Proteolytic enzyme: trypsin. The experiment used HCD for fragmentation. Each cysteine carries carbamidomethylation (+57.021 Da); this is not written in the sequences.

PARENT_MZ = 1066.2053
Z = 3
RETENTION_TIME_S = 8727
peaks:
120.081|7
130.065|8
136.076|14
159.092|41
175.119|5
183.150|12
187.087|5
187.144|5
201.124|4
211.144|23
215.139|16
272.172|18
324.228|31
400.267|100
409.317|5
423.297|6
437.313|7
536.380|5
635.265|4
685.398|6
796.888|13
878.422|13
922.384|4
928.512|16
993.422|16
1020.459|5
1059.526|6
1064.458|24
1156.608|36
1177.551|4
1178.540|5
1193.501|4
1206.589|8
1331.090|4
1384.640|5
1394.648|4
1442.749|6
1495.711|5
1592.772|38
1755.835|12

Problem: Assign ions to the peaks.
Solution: {"imm F": 120.081, "imm Y": 136.076, "imm W": 159.092, "a(2)": 183.150, "b(2)": 211.144, "b(3)": 324.228, "y(3)": 400.267, "a(4)": 409.317, "int(PIIV)": 423.297, "b(4)": 437.313, "b(5)": 536.380, "y(6)": 685.398, "y(14)(2+)": 796.888, "y(15)(2+)": 878.422, "b(9)": 928.512, "y(9)": 1059.526, "b(11)": 1156.608, "y(10)": 1206.589, "y(13)": 1495.711, "y(14)": 1592.772, "y(15)": 1755.835}

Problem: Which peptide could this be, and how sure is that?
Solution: IPIIVGDYGPMWVYPTSTFDCVVADPRK, secure, 99%